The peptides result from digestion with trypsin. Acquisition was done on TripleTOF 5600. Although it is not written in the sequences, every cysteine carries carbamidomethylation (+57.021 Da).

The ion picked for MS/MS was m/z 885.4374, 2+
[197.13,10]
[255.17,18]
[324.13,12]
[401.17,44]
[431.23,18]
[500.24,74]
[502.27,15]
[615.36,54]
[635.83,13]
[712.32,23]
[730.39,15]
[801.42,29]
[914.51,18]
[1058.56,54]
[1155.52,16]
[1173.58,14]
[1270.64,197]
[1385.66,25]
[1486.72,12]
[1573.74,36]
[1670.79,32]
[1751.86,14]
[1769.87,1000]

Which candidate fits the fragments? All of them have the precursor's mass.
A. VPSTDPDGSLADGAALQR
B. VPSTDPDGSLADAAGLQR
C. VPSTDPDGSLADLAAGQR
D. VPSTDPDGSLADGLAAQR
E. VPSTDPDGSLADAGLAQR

It is C, VPSTDPDGSLADLAAGQR.

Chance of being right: 99%
Peak annotations: 1769.87 parent; 1270.64 y13; 500.24 b5; 1058.56 y11; 615.36 y6; 401.17 internal-PSTD; 1573.74 y16; 1670.79 y17; 801.42 y8; 1385.66 y14; 712.32 b7; 914.51 y9; 431.23 y4; 1155.52 b12; 730.39 y7; 502.27 y5; 1173.58 y12; 635.83 y13²⁺; 1486.72 y15; 197.13 b2